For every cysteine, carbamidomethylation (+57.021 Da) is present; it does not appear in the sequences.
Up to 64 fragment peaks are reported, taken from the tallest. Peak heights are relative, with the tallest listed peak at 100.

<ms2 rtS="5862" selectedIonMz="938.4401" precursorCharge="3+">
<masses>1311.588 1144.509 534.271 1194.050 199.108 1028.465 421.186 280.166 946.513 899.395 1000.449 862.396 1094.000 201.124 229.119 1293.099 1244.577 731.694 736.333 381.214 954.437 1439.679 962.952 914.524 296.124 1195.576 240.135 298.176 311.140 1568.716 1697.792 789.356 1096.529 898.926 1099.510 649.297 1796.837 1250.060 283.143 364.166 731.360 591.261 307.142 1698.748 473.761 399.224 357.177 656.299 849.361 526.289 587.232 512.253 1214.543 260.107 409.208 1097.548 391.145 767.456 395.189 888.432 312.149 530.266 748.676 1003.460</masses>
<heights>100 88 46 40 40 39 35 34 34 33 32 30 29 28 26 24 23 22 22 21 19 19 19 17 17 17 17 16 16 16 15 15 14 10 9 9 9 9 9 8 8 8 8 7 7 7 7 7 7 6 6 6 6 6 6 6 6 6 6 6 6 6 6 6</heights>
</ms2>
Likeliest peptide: IDPTVTMMQVEEKPDVTYSDIGGCK - high
Mods: only the fixed ones
Molecular formula: C119H193N29O43S3
Precursor error: +0.6 ppm
Backbone bonds with an ion: 22 of 24
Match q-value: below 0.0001
From protein: 26S proteasome regulatory subunit 7 (NEMVEDRAFT_v1g189255, A7SFJ3)
Observed mass: 2812.298 Da
Order not shown by the fragments: I1-D2, C24-K25
Assignments: internal PT = 199.108; a2 = 201.124; b2 = 229.119; internal MQ = 260.107; a3 = 298.176; y2 = 307.142; internal QVE = 357.177; y3 = 364.166; internal MMQ = 391.145; internal PTVT = 399.224; b4-H2O = 409.208; y4 = 421.186; b5 = 526.289; internal PTVTM = 530.266; y5 = 534.271; y6 = 649.297; y12^2+ = 656.299; y7 = 736.333; y16^2+ = 898.926; y8 = 899.395; y17-NH3^2+ = 954.437; y17^2+ = 962.952; y9 = 1000.449; y18^2+ = 1028.465; y19^2+ = 1094.000; y10 = 1099.510; y20^2+ = 1144.509; y21^2+ = 1194.050; y11 = 1214.543; y22^2+ = 1244.577; y23^2+ = 1293.099; y12 = 1311.588; y13 = 1439.679; y14 = 1568.716; y15 = 1697.792; y16 = 1796.837

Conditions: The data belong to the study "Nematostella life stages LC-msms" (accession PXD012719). Origin (species): Nematostella vectensis. Proteins were cut into peptides with trypsin. Run on Q Exactive, fragmented with HCD.